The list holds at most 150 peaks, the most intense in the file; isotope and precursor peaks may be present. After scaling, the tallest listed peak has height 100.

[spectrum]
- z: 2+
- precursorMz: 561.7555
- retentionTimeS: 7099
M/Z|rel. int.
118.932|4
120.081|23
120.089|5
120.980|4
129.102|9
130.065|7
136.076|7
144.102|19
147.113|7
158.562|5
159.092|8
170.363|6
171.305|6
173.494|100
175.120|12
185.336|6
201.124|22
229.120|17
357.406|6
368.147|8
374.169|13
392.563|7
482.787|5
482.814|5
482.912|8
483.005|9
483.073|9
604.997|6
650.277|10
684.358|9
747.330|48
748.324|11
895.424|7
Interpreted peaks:
- y6, 747.33
- immonium F, 120.08
- a2, 201.12
- b2, 229.12
- y6++, 374.17
- y1, 175.12
- y5, 650.28
- immonium W, 159.09
Best candidate: DIFPAGWC[Carboxymethyl]R, 98%
Mass error: +0.0 ppm
Bond coverage: 4 of 8
Protein match: Sex comb on midleg-like protein 2 (SCML2, Q9UQR0)
Location: 223-231
Observed mass: 1121.496 Da
Residues whose order the peaks leave open: D1-I2, A5-C8

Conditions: The analysed material came from Homo sapiens. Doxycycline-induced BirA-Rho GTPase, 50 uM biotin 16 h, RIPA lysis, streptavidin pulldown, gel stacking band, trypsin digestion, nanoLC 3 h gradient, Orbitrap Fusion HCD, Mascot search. Proteolytic enzyme: trypsin. Spectra were acquired on Orbitrap Fusion.